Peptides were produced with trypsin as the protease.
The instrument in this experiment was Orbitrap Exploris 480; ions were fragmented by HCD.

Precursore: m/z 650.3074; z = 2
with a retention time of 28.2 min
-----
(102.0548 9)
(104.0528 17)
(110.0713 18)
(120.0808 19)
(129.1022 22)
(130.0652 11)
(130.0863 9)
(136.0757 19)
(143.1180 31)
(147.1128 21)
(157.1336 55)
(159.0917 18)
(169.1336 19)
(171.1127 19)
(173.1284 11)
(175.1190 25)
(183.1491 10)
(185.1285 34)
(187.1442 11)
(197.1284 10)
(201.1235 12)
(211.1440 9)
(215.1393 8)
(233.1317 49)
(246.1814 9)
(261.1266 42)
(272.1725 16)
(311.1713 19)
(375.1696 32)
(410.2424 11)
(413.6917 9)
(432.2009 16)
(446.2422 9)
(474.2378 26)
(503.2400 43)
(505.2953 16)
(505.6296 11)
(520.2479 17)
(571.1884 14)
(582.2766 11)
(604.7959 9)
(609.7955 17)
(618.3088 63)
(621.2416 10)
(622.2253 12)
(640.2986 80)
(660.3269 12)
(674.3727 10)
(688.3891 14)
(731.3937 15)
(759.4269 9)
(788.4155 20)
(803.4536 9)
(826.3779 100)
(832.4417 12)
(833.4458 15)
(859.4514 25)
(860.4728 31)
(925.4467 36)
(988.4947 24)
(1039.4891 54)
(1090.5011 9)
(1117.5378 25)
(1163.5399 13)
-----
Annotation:
| m/z | ion |
|---|---|
| 175.1190 | y1 |
| 272.1725 | y2 |
| 432.2009 | y3 |
| 503.2400 | y4 |
| 640.2986 | y5 |
| 826.3779 | y6 |
| 413.6917 | y6^2 |
| 925.4467 | y7 |
| 1039.4891 | y8 |
| 520.2479 | y8^2 |
| 261.1266 | b2 |
| 375.1696 | b3 |
| 474.2378 | b4 |
| 197.1284 | b2-64 |
| 311.1713 | b3-64 |
| 410.2424 | b4-64 |
| 233.1317 | a2 |
| 446.2422 | a4 |
| 618.3088 | p-64^2 |
| 104.0528 | imm M |
| 110.0713 | imm H |
| 159.0917 | imm W |
ID: M[+15.9949]LNVWHAC[+57.0215]PR, very high
Modified residues: oxidation on M1 and carbamidomethylation on C8
Theoretical neutral mass: 1298.6012 Da
Precursor mass error: -0.8 ppm
Matched intensity: 51%
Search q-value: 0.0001
Measured neutral mass: 1298.600 Da